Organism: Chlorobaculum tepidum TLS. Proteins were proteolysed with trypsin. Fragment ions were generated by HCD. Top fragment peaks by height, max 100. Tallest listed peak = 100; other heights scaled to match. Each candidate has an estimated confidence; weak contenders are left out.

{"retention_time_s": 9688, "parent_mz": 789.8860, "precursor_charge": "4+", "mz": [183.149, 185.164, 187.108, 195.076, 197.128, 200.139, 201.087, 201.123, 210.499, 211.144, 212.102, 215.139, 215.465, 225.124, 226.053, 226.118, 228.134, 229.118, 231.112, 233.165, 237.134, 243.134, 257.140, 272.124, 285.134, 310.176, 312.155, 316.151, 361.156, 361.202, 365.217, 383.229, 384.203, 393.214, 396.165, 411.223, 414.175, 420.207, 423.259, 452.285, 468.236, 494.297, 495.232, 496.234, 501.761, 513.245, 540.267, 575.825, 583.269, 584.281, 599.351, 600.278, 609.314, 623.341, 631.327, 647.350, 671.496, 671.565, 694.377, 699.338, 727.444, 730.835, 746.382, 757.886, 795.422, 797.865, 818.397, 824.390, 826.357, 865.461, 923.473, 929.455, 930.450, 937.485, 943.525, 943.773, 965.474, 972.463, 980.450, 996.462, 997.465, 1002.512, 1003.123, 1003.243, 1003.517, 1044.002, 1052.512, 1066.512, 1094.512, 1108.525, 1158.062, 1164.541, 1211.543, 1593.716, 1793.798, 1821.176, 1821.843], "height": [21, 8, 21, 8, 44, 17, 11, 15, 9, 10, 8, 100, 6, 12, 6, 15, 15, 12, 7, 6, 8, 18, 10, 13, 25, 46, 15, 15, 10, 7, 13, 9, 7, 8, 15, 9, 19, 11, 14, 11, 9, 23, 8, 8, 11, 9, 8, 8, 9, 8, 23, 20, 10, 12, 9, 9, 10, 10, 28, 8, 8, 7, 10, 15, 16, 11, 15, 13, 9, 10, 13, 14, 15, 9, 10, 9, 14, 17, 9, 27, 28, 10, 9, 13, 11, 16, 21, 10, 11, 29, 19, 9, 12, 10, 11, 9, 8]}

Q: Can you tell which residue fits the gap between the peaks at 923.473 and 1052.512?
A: A residue mass of 129.043, that of glutamate (E), matches the observed gap of 129.039.

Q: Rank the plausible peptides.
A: ELSVEFHVEASAFEREPFEQTAEALYK
Confidence in the match: 0.99

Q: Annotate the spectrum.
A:
* 215.139 = a_2+
* 225.124 = b_2-H2O+
* 243.134 = b_2+
* 272.124 = AEA internal
* 310.176 = y_2+
* 312.155 = b_3-H2O+
* 316.151 = SVE internal
* 384.203 = FHV internal
* 396.165 = EFH-H2O internal
* 411.223 = b_4-H2O+
* 414.175 = EFH internal
* 423.259 = y_3+
* 494.297 = y_4+
* 513.245 = VEFH internal
* 540.267 = b_5-H2O+
* 623.341 = y_5+
* 694.377 = y_6+
* 795.422 = y_7+
* 824.390 = b_7-H2O+
* 923.473 = y_8+
* 929.455 = y_15++
* 1044.002 = y_18++
* 1052.512 = y_9+
* 1108.525 = y_19++
* 1158.062 = y_20++
Apparently also in the isolation window: GAPLIGASAGYTVVLGINEYTGDK, charge 3, m/z 789.41; its peaks: b_3+ 226.118, y_4+ 420.207, b_5+ 452.285, y_5+ 583.269, y_7+ 826.357, y_9+ 996.462